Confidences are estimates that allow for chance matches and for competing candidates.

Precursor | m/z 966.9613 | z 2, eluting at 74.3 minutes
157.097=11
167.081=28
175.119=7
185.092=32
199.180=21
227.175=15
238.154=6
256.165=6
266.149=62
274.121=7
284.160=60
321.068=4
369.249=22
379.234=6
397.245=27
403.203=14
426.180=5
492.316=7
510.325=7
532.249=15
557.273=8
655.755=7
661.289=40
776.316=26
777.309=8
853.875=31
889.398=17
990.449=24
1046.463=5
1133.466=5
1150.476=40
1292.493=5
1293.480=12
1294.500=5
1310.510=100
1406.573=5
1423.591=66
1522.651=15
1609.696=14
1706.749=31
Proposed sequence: ILPSVIC[+57.0215]C[+57.0215]TLDEENNR
Reliability: 0.99
Calculated mass: 1931.9081 Da
Share of listed intensity explained: 92%
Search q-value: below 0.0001
From protein: Ribosomal protein L6 (rpl6, G9FI75)
Residues: 36-51
Taxon: Phaeocystis antarctica
Measured neutral mass: 1931.908 Da
Annotated peaks:
m/z 157.097: internal PS-CO
m/z 167.081: internal PS-H2O
m/z 175.119: y1
m/z 185.092: internal PS
m/z 199.180: a2
m/z 227.175: b2
m/z 266.149: internal PSV-H2O
m/z 274.121: internal IC[+57.0215]
m/z 284.160: internal PSV
m/z 321.068: internal C[+57.0215]C[+57.0215]
m/z 397.245: internal LPSV
m/z 403.203: y3
m/z 492.316: b5-H2O
m/z 510.325: b5
m/z 532.249: y4
m/z 557.273: internal PSVIC[+57.0215]
m/z 655.755: y10²⁺
m/z 661.289: y5
m/z 776.316: y6
m/z 853.875: y14²⁺
m/z 889.398: y7
m/z 990.449: y8
m/z 1150.476: y9
m/z 1292.493: y10-H2O
m/z 1293.480: y10-NH3
m/z 1310.510: y10
m/z 1406.573: y11-NH3
m/z 1423.591: y11
m/z 1522.651: y12
m/z 1609.696: y13
m/z 1706.749: y14

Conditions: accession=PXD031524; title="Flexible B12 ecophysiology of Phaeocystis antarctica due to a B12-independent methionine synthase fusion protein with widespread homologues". Sample source (organism): Phaeocystis antarctica. Cleaved with trypsin. Instrument of acquisition: Q Exactive.